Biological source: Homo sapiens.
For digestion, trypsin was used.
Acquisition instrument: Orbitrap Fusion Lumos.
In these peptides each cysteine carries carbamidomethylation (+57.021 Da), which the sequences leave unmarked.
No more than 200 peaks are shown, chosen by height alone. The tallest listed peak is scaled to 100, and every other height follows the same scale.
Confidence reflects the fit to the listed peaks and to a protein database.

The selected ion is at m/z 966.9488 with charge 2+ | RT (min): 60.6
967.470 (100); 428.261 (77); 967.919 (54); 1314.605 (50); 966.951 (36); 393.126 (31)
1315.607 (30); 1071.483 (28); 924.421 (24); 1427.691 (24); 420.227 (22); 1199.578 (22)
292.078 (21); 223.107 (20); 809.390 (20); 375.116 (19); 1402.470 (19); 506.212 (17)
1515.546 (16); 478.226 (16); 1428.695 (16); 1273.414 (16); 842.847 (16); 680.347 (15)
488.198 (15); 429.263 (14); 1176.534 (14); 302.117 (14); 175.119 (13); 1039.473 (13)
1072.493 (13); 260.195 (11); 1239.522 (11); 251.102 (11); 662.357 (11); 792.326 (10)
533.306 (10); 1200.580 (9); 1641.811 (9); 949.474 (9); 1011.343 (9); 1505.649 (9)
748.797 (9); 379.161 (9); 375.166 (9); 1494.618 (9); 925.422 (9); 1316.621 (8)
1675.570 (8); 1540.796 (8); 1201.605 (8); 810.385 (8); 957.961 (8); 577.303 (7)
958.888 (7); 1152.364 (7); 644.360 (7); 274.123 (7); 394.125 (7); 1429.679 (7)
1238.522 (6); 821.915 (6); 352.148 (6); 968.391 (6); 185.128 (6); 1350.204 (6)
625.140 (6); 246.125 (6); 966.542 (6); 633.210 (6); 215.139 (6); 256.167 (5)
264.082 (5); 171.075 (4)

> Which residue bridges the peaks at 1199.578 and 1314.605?
Taking the difference yields 115.027, in agreement with aspartate (D), residue mass 115.027.

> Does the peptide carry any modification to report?
No reportable modification.

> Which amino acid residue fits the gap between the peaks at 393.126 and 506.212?
The gap is 113.086, which matches leucine or isoleucine (L/I), residue mass 113.084.

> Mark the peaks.
175.119: y1
428.261: y4
680.347: y6
809.390: y7
924.421: y8
1071.483: y9
1199.578: y10
1314.605: y11
1427.691: y12
1641.811: y14
292.078: b2
393.126: b3
506.212: b4
1505.649: b12
375.116: b3-H2O
488.198: b4-H2O
264.082: a2
966.951: precursor++
215.139: int. TL
394.125: b3 isotope
429.263: y4 isotope
925.422: y8 isotope
1072.493: y9 isotope
1200.580: y10 isotope
1315.607: y11 isotope
1316.621: y11 2nd isotope
1428.695: y12 isotope

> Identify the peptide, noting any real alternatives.
- MCTLIDKFDEHDGPVR, almost certain, 99%
Probably mixed in: SYTSCCHDFDELCLK/2 at m/z 967.89, with b2 251.102, y2 260.195, b3 352.148, y3 420.227, y5 662.357, y8 1039.473, y9 1176.534, b11 1402.470, b12 1515.546, b13 1675.570